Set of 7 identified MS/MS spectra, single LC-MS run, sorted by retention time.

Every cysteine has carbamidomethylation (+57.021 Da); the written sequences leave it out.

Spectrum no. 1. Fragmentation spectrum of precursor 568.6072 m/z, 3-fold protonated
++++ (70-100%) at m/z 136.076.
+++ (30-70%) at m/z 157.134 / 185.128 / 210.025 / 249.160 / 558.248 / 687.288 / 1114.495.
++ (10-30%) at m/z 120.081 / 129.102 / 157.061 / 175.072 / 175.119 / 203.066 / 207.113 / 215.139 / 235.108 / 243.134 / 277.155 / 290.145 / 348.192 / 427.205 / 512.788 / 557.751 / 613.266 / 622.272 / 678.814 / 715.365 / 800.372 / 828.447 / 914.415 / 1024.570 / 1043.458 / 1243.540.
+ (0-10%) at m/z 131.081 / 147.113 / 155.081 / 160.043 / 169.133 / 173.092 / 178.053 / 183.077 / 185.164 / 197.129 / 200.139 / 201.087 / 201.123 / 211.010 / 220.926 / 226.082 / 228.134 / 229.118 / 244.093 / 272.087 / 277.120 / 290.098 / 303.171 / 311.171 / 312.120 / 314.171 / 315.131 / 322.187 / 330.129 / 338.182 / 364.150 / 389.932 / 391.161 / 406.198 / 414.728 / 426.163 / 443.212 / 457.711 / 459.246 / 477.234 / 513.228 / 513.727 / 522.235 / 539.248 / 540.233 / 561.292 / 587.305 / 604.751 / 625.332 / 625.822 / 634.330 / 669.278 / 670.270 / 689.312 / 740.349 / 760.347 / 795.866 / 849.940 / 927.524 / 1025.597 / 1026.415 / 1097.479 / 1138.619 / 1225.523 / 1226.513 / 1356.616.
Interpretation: IAYLEAENLEMHDR
Certainty: very strong, 99%
Fragment annotation:
136.076 → immonium Y
157.134 → a2
173.092 → int(EA-CO)
175.119 → y1
183.077 → int(EA-H2O)
185.128 → b2
200.139 → int(NL-CO)
201.087 → int(EA)
207.113 → int(AY-CO)
215.139 → int(LE-CO)
226.082 → int(EN-H2O)
228.134 → int(NL)
235.108 → int(AY)
243.134 → int(LE)
244.093 → int(EN)
249.160 → int(YL-CO)
277.155 → int(YL)
290.145 → y2
312.120 → int(EAE-H2O)
314.171 → int(LEA)
315.131 → int(AEN)
330.129 → int(EAE)
348.192 → b3
406.198 → int(YLE)
427.205 → y3
443.212 → int(LEAE)
457.711 → y7++
477.234 → int(AYLE)
513.228 → y8-H2O++
513.727 → y8-H2O++ isotope
522.235 → y8++
540.233 → y4-H2O
557.751 → y9++
558.248 → y4
613.266 → y10-H2O++
622.272 → y10++
669.278 → y5-H2O
678.814 → y11++
687.288 → y5
760.347 → y12++
795.866 → y13++
800.372 → y6
914.415 → y7
1043.458 → y8
1114.495 → y9
1225.523 → y10-H2O
1226.513 → y10-NH3
1243.540 → y10
1356.616 → y11

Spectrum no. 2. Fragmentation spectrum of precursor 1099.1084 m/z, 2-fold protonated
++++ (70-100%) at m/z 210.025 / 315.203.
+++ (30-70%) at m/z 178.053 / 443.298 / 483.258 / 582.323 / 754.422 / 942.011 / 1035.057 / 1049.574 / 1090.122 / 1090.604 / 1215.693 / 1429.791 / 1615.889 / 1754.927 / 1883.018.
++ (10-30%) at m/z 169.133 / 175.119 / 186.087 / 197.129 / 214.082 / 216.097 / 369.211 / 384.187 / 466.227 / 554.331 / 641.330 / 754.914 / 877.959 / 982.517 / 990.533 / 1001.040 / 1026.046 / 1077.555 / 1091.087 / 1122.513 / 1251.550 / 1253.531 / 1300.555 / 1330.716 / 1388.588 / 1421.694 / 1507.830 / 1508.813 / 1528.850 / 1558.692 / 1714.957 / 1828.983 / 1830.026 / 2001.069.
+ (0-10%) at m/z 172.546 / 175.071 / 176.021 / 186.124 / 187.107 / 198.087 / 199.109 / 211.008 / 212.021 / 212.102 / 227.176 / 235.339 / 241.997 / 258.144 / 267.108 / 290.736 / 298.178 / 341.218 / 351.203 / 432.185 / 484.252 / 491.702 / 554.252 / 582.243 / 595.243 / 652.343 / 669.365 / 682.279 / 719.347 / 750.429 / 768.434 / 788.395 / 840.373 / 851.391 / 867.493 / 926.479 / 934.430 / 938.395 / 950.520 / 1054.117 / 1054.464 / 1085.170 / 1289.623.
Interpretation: VPTANVSVVDLTCRLEKPAK
Certainty: very strong, 99%
Fragment annotation:
169.133 → a2
186.087 → int(AN)
187.107 → int(VS)
197.129 → b2
199.109 → int(PT)
258.144 → int(EK)
298.178 → b3
315.203 → y3
341.218 → a4
351.203 → b4-H2O
369.211 → b4
384.187 → int(PTAN)
443.298 → y4
466.227 → b5-NH3
483.258 → b5
554.331 → y5-H2O
582.323 → b6
669.365 → b7
750.429 → b8-H2O
768.434 → b8
867.493 → b9
877.959 → b16++
942.011 → b17++
950.520 → y17++
982.517 → b10
990.533 → b18++
1001.040 → y18++
1026.046 → b19++
1049.574 → y19++
1090.604 → parent-NH3++
1215.693 → y10
1330.716 → y11
1429.791 → y12
1528.850 → y13
1615.889 → y14
1714.957 → y15
1754.927 → b16
1828.983 → y16
1883.018 → b17
2001.069 → y18

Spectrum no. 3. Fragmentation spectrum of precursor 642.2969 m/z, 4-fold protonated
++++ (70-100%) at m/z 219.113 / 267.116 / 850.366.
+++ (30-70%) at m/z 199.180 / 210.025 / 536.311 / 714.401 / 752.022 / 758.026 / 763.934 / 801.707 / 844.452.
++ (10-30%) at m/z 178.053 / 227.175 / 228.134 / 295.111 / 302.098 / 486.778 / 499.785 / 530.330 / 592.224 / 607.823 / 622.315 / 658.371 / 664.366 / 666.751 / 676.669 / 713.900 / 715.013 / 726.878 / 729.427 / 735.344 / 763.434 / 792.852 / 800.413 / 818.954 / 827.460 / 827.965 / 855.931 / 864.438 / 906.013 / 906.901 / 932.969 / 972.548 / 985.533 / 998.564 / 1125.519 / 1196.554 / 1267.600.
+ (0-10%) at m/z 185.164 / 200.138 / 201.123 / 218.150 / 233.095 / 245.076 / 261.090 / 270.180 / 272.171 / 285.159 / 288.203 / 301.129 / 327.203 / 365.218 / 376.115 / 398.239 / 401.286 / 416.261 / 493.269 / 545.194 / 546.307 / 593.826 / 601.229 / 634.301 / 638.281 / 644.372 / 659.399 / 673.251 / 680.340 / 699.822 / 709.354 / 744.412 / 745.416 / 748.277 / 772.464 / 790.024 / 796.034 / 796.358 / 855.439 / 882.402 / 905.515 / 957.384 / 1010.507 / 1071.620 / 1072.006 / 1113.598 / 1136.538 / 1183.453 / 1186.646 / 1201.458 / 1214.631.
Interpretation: YMEDYHQFHEDVKDAQELLR
Certainty: very strong, 99%
Fragment annotation:
267.116 → a2
288.203 → y2
295.111 → b2
365.218 → y6++
376.115 → int(MED)
401.286 → y3
486.778 → y8++
530.330 → y4
536.311 → y9++
593.826 → y10++
622.315 → y15+++
676.669 → y16+++
715.013 → y17+++
726.878 → y12++
729.427 → y6
748.277 → b11++
758.026 → y18+++
800.413 → y13++
801.707 → y19+++
844.452 → y7
855.439 → y14-H2O++
855.931 → y14-NH3++
864.438 → y14++
932.969 → y15++
972.548 → y8
1071.620 → y9
1072.006 → y17++
1136.538 → y18++
1186.646 → y10

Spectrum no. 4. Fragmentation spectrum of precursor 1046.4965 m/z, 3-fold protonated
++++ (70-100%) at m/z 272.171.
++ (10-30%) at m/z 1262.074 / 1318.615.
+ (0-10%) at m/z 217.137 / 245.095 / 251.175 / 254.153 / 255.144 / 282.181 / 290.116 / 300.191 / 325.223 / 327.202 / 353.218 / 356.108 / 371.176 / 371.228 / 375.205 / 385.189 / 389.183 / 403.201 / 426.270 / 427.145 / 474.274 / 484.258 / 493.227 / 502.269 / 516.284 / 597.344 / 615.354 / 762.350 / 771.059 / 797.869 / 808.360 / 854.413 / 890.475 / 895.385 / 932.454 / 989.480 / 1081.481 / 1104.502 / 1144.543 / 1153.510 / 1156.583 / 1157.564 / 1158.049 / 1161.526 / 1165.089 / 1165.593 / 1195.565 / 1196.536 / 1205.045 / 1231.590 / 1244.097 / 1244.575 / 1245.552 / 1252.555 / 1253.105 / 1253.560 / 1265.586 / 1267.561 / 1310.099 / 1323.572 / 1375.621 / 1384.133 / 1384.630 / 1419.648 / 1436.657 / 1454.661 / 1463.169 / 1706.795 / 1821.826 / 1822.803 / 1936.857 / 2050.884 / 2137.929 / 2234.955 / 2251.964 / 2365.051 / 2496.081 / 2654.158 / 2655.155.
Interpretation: VLSAMINSNDDNGVLAGNWSGTYTGGRDPR
Certainty: strong, 90%
Fragment annotation:
255.144 → y2-NH3
272.171 → y2
282.181 → b3-H2O
290.116 → int(SAM)
300.191 → b3
353.218 → b4-H2O
371.228 → b4
403.201 → int(LSAM)
474.274 → a5
484.258 → b5-H2O
502.269 → b5
597.344 → b6-H2O
615.354 → b6
762.350 → y14++
797.869 → y15++
854.413 → y16++
932.454 → y18++
989.480 → y19++
1104.502 → y21++
1161.526 → y22++
1196.536 → y23-NH3++
1205.045 → y23++
1253.560 → y24-NH3++
1262.074 → y24++
1310.099 → y25-NH3++
1318.615 → y25++
1375.621 → y26-NH3++
1384.133 → y26++
1384.630 → y26++ isotope
1419.648 → y27++
1454.661 → y28-NH3++
1463.169 → y28++

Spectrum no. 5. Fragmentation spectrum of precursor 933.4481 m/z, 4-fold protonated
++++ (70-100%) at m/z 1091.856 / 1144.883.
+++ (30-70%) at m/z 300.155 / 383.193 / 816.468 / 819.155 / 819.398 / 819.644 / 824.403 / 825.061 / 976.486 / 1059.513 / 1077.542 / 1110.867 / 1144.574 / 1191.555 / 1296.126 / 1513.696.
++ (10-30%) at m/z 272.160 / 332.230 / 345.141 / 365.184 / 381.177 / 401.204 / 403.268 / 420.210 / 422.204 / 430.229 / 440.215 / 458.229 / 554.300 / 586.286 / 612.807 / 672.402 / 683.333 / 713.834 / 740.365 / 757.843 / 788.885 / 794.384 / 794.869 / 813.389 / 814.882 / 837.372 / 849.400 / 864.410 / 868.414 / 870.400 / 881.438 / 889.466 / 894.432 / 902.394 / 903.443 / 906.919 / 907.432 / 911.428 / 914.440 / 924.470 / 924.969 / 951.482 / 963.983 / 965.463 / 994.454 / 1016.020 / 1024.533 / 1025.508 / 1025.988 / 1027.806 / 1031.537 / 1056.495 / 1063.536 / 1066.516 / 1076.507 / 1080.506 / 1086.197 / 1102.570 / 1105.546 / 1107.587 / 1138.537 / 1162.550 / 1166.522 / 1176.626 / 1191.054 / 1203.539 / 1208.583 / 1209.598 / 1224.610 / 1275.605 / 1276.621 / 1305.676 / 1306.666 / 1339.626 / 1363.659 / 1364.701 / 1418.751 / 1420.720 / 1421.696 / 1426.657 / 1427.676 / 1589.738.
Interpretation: EGITGPPADSSKPIGPDDAIDALSSDFTCGSPTAAGKK
Certainty: very strong, 99%
Fragment annotation:
272.160 → a3
300.155 → b3
332.230 → y3
381.177 → int(PPAD)
383.193 → b4-H2O
401.204 → b4
403.268 → y4
430.229 → a5
440.215 → b5-H2O
458.229 → b5
586.286 → int(PADSSK)
612.807 → y12++
672.402 → y7
713.834 → y14++
794.384 → y24+++
816.468 → y9
849.400 → y17++
864.410 → y26+++
894.432 → b19-H2O++
903.443 → b19++
906.919 → y18++
907.432 → b10-H2O
976.486 → y10
994.454 → b11-H2O
1056.495 → y21++
1059.513 → y32+++
1077.542 → y11
1091.856 → y33+++
1110.867 → y34+++
1162.550 → y23++
1191.054 → y24++
1191.555 → y24++ isotope
1224.610 → y12
1296.126 → y26++
1339.626 → y13
1426.657 → y14
1513.696 → y15

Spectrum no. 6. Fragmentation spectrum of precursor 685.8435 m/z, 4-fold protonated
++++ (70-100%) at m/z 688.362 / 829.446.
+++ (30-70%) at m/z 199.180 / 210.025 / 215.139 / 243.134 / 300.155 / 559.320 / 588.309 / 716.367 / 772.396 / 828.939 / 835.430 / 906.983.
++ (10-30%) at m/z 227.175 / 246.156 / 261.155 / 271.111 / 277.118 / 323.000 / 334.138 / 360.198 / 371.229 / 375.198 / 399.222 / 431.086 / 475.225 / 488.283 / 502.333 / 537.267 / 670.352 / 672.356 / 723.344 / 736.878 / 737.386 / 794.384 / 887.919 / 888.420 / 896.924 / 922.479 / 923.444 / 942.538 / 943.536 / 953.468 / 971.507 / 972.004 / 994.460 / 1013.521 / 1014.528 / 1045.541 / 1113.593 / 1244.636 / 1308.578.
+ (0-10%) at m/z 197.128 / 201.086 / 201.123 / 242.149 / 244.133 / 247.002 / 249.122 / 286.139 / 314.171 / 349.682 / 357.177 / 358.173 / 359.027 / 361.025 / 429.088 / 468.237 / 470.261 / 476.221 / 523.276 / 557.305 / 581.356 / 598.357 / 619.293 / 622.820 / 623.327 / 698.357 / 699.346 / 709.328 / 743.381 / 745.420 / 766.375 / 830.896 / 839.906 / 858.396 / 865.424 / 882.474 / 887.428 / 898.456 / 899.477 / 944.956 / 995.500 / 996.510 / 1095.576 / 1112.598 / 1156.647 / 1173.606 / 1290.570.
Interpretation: EGFLKGEDGEM[+15.9949]VKLENLFEALNNK
Certainty: strong, 90%
Fragment annotation:
261.155 → y2
314.171 → int(EAL)
334.138 → b3
357.177 → int(LEN)
358.173 → y3-NH3
371.229 → int(KLE)
375.198 → y3
470.261 → int(LENL)
488.283 → y4
557.305 → b5-H2O
559.320 → y5
670.352 → y6-H2O
688.362 → y6
766.375 → b14-H2O++
830.896 → b15-H2O++
835.430 → y7
839.906 → b15++
858.396 → b8-H2O
865.424 → b23+++
887.919 → b16-H2O++
888.420 → b16-H2O++ isotope
896.924 → b16++
944.956 → b17-NH3++
953.468 → b17++
1290.570 → b12-H2O
1308.578 → b12
Probably co-isolated: LEGVLAEVAQHYQDTLIR (3+, m/z 685.70): b2 243.134, b3 300.155, b4 399.222, y4 502.333, y6 745.420, y8 1045.541, y9 1173.606, y10 1244.636

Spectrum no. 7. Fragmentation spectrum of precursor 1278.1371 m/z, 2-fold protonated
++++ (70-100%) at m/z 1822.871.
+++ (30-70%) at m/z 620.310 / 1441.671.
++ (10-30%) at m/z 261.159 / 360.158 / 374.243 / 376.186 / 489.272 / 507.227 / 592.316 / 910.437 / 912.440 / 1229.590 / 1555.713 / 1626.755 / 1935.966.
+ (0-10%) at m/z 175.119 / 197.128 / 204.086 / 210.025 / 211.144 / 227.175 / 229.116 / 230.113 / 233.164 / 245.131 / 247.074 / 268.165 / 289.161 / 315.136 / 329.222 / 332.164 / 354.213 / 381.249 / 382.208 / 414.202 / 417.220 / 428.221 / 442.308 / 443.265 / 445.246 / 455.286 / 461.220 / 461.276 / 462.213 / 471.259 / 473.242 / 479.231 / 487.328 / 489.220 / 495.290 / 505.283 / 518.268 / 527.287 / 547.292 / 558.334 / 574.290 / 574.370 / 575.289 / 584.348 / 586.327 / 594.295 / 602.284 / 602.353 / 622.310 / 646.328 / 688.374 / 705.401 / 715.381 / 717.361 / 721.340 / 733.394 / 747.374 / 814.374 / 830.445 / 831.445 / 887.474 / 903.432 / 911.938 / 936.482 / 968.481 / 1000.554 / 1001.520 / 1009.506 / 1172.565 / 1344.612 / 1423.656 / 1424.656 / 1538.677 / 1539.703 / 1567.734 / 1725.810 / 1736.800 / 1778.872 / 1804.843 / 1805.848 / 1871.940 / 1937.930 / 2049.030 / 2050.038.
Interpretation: MDIFLLPVANPDGYVYTQTQNR
Certainty: very strong, 99%
Fragment annotation:
175.119 → y1
197.128 → int(PV)
211.144 → int(LP)
227.175 → int(LL)
229.116 → int(DI)
230.113 → int(TQ)
233.164 → int(IF-CO)
247.074 → b2
261.159 → int(IF)
268.165 → int(PVA)
289.161 → y2
332.164 → a3
360.158 → b3
374.243 → int(IFL)
376.186 → int(DIF)
381.249 → int(LPVA)
382.208 → int(PVAN)
417.220 → y3
479.231 → a4
487.328 → int(IFLL)
489.220 → b4-H2O
489.272 → int(DIFL)
507.227 → b4
518.268 → y4
592.316 → a5
620.310 → b5
646.328 → y5
705.401 → a6
715.381 → b6-H2O
721.340 → y12++
733.394 → b6
747.374 → y6
830.445 → b7
903.432 → y16-NH3++
910.437 → y7
911.938 → y16++
912.440 → y16++ isotope
968.481 → y17++
1000.554 → b9
1009.506 → y8
1172.565 → y9
1229.590 → y10
1344.612 → y11
1423.656 → y12-H2O
1441.671 → y12
1538.677 → y13-NH3
1555.713 → y13
1626.755 → y14
1725.810 → y15
1805.848 → y16-NH3
1822.871 → y16
1935.966 → y17
2049.030 → y18
2050.038 → y18 isotope

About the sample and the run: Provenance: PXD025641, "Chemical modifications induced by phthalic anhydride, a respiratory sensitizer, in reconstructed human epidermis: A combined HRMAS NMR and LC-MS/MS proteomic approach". The analysed material came from Homo sapiens. The sample: material: reconstructed human epidermis. Digestion was done with trypsin. Data were collected on Q Exactive HF.